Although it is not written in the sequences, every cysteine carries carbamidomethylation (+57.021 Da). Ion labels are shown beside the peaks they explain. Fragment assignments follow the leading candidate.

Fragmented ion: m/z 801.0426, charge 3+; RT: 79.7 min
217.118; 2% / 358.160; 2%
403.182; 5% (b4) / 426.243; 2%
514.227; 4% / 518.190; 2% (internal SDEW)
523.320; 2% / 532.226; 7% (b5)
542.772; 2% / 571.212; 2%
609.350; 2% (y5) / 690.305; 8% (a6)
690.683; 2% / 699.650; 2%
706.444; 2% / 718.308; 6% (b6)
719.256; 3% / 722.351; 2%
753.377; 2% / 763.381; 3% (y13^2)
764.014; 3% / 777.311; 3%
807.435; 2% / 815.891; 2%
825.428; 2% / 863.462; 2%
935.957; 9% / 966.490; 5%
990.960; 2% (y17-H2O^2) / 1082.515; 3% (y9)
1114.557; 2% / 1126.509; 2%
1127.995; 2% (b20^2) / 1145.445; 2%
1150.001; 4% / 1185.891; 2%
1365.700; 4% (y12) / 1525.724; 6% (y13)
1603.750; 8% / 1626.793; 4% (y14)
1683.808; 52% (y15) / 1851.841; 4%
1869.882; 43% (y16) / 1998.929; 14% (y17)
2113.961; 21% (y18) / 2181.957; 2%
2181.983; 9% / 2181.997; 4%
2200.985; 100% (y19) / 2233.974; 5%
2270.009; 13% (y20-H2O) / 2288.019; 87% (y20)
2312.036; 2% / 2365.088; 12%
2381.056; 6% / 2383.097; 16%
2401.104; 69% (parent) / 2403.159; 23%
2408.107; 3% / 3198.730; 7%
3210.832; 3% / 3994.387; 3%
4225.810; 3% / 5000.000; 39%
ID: ISSDEWGTCLGLDKDDMAFLK (prob. 99%)
Elemental formula: C104H161N25O36S2
Calculated monoisotopic mass: 2400.0977 Da
Matched intensity: 68%
Precursor neutral mass: 2400.106 Da
Order taken from the database: L10-L12, D13-D16, M17-L20

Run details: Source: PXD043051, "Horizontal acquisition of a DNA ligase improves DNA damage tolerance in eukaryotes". organism=Adineta vaga. Conditions of this sample: material: whole animal soluble protein extract. The proteins were cleaved with trypsin. Instrument | timsTOF Pro.